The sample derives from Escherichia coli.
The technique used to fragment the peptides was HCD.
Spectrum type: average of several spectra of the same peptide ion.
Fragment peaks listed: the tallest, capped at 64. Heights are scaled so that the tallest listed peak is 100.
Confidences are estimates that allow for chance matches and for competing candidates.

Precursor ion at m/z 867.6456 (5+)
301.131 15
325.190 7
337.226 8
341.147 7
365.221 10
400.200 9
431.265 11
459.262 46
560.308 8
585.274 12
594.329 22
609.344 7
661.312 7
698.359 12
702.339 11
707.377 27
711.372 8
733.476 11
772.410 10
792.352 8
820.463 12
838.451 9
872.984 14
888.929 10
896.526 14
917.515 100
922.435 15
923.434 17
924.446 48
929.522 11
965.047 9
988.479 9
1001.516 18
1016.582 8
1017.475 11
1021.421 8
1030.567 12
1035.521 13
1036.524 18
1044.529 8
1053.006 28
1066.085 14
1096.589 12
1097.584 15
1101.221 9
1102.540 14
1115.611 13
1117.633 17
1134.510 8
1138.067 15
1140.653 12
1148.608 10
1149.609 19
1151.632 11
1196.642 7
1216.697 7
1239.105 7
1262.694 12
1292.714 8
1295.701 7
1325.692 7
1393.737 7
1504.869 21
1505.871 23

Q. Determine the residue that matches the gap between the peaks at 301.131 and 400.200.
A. Gap of 99.069 observed, consistent with residue mass 99.068 for valine (V).

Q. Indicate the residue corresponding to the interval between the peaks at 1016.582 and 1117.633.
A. Measured gap 101.051 versus residue mass 101.048: a match to threonine (T).

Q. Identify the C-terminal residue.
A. K = lysine.

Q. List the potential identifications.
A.
  YHVNFMGGDLGKDLTQAWAVAMALGVEDKVTVPLFEGVQK, very strong, 99%

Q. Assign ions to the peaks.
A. 431.265 y4; 560.308 y5 +E; 707.377 y6 +F; 820.463 y7 +L; 917.515 y8 +P; 459.262 y8(2+); 1016.582 y9 +V; 1117.633 y10 +T; 1216.697 y11 +V; 872.984 y16(2+); 929.522 y17(2+) +L; 965.047 y18(2+) +A; 1030.567 y19(2+) +M; 1066.085 y20(2+) +A; 1115.611 y21(2+) +V; 301.131 b2 +YH; 400.200 b3 +V; 661.312 b5 +NF; 792.352 b6 +M; 1021.421 b9 +GGD; 1134.510 b10 +L; 888.929 b16(2+); 924.446 b17(2+) +A; 1053.006 b19(2+) +WA; 702.339 b19(3+); 1102.540 b20(2+) +V; 1138.067 b21(2+) +A; 1239.105 b23(2+) +MA

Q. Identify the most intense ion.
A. Assignment for m/z 917.515: y8, i.e. the last 8 residues (PLFEGVQK), charge 1+.

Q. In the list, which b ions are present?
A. b2, b3, b5, b6, b9, b10, b16, b17, b19, b20, b21 and b23.

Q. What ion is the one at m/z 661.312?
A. m/z 661.312 is labelled b5, which refers to the first 5 residues (YHVNF), charge 1+.

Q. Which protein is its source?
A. Thiol:disulfide interchange protein DsbA (dsbA, P0AEG4), residues 78 to 117.